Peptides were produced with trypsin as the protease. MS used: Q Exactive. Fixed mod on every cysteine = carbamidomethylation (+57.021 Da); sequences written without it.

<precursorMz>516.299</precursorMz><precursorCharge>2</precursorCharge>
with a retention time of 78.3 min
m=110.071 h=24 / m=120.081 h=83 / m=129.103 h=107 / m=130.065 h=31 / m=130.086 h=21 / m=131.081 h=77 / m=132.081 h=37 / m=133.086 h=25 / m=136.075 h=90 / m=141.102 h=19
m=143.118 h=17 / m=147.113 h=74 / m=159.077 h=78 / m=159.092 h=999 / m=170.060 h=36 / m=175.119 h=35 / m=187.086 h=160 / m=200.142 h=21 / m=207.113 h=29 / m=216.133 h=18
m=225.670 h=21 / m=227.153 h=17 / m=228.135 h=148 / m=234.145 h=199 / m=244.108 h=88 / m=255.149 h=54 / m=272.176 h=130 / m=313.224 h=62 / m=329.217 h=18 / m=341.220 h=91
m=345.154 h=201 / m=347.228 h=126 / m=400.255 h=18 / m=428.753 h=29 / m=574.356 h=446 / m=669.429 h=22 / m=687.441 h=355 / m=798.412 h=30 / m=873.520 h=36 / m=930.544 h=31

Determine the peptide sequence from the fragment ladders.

The 2+ precursor ion, m/z 516.299, has neutral mass 1030.583 Da.

y ladder, starting at 19.018 for water plus a proton, read from the C-terminus:
y1 147.113: +128.095 = K
y2 234.145: +87.032 = S
y3 347.228: +113.083 = L/I
y? 574.356: +227.128 = possibly A + R, or L/I + N, or Q + V (order not shown)
y? 687.441: +113.085 = L/I
y? 873.520: +186.079 = W
y? 930.544: +57.024 = G
Difference between MH+ and the last y ion: 101.05 = T

Starting from a proton (1.007), the b series reads from the N-terminus:
b2 159.077: +158.070 = possibly A + S, or G + T (order not shown)
b3 345.154: +186.077 = W

Combined: TGWL[gap 227.128]LSK. These steps give only the mass of each gap. Read L as L or I.

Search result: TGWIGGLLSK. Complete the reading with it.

227.128 Da is GGL, whose residues add up to 227.127.
Whole peptide: calculated 1030.581 Da, measured 1030.583.

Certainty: 99%
Fragment matches: y1 +K (147.113); y2 +S (234.145); y3 +L (347.228); y6 +GGL (574.356); y7 +I (687.441); y8 +W (873.520); y9 +G (930.544); b2 +TG (159.077); b3 +W (345.154); y1-H2O (129.103); y1-NH3 (130.086); y2-H2O (216.133); y3-H2O (329.217); y7-H2O (669.429); y8-NH3++ (428.753); a2 (131.081); int IGG (228.135); int GW (244.108); int IGGL (341.220); immonium W (159.092)